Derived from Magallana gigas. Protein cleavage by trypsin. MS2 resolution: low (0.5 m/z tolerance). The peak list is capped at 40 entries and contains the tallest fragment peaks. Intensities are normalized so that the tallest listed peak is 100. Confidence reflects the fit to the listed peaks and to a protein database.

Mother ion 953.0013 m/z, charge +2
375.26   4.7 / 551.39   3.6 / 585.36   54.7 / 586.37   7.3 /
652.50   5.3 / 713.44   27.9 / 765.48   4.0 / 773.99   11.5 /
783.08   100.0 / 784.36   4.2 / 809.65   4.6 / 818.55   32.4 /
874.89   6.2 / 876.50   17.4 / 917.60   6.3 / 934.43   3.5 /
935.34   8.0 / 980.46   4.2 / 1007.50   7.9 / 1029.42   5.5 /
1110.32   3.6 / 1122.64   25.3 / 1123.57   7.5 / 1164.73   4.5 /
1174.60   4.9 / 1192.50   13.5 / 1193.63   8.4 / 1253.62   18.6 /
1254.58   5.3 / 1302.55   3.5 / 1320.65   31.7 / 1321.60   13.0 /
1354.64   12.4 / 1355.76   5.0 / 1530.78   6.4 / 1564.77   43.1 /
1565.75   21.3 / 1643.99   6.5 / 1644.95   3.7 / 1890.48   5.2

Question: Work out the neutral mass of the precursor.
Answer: 1903.988 Da, calculated as (m/z − 1.00728) × 2.

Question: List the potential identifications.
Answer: GVLAPLTMDMYQPILSR [secure, 99%]

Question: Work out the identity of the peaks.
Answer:
y3: 375.26
b6: 551.39
y5: 585.36
y5 13C: 586.37
b7: 652.50
y6: 713.44
b8-H2O: 765.48
y13-H2O^2: 773.99
y13^2: 783.08
y14^2: 818.55
y15^2: 874.89
y7: 876.50
y8: 1007.50
b10: 1029.42
y9: 1122.64
y9 13C: 1123.57
b11-H2O: 1174.60
b11: 1192.50
b11 13C: 1193.63
y10: 1253.62
y10 13C: 1254.58
b12-H2O: 1302.55
b12: 1320.65
b12 13C: 1321.60
y11: 1354.64
y11 13C: 1355.76
b14: 1530.78
y13: 1564.77
y13 13C: 1565.75
b15: 1643.99
b15 13C: 1644.95